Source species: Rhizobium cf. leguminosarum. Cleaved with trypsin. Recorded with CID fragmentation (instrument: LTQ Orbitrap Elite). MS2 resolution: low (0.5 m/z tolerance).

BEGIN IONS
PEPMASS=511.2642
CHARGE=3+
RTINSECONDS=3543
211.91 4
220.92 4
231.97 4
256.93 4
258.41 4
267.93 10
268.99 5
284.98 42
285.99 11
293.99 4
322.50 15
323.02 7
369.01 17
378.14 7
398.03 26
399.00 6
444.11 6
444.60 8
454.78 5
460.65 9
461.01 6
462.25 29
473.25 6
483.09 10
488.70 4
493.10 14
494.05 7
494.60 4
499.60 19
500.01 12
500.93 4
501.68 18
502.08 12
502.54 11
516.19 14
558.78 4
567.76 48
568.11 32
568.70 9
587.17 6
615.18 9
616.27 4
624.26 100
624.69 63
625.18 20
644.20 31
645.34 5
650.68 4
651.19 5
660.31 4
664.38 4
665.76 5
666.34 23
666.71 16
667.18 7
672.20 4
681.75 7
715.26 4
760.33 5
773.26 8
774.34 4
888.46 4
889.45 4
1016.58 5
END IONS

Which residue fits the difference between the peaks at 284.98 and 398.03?
For a gap of 113.05, the match is leucine or isoleucine (L/I), with residue mass 113.08.

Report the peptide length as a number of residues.
The peptide has 13 residues.

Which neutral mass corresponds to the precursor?
1530.771 Da = 3 × (m/z − 1.00728).

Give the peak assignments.
231.97 → y2+
369.01 → y3+
516.19 → y4+
587.17 → y5+
293.99 → y5++
644.20 → y6+
322.50 → y6++
773.26 → y7+
460.65 → y8++
567.76 → y10++
624.26 → y11++
462.25 → y12+++
284.98 → b2+
398.03 → b3+
888.46 → b7+
444.60 → b7++
473.25 → b8++
650.68 → b11++
502.08 → y9-H2O++
615.18 → y11-H2O++
493.10 → b4-H2O+
499.60 → b9-H2O++
256.93 → a2+
399.00 → b3+ isotope
645.34 → y6+ isotope
774.34 → y7+ isotope

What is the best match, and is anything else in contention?
FHIITFEGAFHGR
Conf.: very high, 99%

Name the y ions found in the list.
y2, y3, y4, y5, y6, y7, y8, y10, y11 and y12.